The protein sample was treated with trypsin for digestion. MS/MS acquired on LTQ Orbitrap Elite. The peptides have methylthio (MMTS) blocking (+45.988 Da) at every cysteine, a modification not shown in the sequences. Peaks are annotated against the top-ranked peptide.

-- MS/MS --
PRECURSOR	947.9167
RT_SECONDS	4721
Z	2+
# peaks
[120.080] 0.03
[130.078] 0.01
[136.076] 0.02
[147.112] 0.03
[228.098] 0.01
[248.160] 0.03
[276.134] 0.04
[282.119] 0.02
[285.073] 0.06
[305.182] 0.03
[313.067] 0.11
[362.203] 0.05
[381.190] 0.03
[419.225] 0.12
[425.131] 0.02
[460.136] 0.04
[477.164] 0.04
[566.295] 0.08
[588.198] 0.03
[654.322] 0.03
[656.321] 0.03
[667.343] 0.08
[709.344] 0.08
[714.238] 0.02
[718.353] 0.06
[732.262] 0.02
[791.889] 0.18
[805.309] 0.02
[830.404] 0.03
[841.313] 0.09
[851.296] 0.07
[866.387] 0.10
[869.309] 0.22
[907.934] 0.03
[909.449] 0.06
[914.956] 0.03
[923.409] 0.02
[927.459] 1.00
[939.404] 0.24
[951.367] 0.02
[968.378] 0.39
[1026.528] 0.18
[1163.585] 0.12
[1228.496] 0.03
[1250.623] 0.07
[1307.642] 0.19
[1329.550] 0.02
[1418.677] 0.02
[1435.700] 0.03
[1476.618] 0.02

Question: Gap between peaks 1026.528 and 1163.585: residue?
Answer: The difference is 137.057, which corresponds to histidine (H), residue mass 137.059.

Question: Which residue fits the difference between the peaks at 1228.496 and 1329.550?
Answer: Difference 101.054, in line with threonine (T) (residue mass 101.048).

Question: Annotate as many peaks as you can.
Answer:
147.112 → y1
248.160 → y2
305.182 → y3
362.203 → y4
419.225 → y5
566.295 → y6
667.343 → y7
830.404 → y8
927.459 → y9
1026.528 → y10
1163.585 → y11
1250.623 → y12
1307.642 → y13
654.322 → y13(2+)
1435.700 → y14
718.353 → y14(2+)
791.889 → y15(2+)
866.387 → y16(2+)
313.067 → b2
460.136 → b3
588.198 → b4
869.309 → b7
968.378 → b8
1228.496 → b10
1329.550 → b11
1476.618 → b12
909.449 → y9-H2O
1418.677 → y14-NH3
709.344 → y14-H2O(2+)
714.238 → b6-H2O
851.296 → b7-H2O
285.073 → a2
841.313 → a7
939.404 → prec-NH3(2+)
276.134 → int(FQ)
282.119 → int(GSH)
381.190 → int(GSHV)
425.131 → int(CFQ)
120.080 → F immonium
136.076 → Y immonium

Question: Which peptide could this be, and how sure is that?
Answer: YCFQGSHVPYTFGGGTK
Confidence: very high, 99%
Not ruled out: none close

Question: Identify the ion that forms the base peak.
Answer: m/z 927.459, ion y9, the last 9 residues (PYTFGGGTK), charge 1+.

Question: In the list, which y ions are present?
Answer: y1, y2, y3, y4, y5, y6, y7, y8, y9, y10, y11, y12, y13, y14, y15 and y16.